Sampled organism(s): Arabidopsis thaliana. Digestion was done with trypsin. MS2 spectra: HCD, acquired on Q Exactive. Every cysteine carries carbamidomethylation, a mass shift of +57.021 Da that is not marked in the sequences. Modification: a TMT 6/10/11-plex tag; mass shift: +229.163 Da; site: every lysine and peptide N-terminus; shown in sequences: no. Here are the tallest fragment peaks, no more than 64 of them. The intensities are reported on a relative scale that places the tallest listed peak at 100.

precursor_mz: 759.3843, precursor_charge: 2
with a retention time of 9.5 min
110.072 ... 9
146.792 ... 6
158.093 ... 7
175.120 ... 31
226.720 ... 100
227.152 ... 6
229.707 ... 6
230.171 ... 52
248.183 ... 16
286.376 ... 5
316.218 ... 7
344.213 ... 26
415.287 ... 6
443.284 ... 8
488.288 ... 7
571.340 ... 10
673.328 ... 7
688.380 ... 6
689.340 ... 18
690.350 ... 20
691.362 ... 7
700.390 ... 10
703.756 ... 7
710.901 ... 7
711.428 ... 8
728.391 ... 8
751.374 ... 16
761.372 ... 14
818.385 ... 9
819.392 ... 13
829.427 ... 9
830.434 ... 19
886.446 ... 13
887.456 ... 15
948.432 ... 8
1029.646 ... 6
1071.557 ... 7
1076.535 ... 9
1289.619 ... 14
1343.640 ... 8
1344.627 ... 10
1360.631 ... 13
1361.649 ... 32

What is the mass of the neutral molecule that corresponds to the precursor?
It is 1516.754 Da, since (m/z − 1.00728) × 2 gives that value.

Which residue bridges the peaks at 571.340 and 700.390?
The gap amounts to 129.050; the matching residue is glutamate (E) at residue mass 129.043.

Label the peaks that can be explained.
y1 (175.120), y6 (689.340), y7 (818.385), b1 (344.213), b2 (443.284), b3 (571.340), b4 (700.390), b5 (829.427), b6 (886.446), b10 (1343.640), y1-NH3 (158.093), a1 (316.218), a2 (415.287), cleaved tag (230.171), b10 13C (1344.627)

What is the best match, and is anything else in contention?
NVQEEGPSCLR (prob. 0.90)

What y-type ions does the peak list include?
y1, y6 and y7.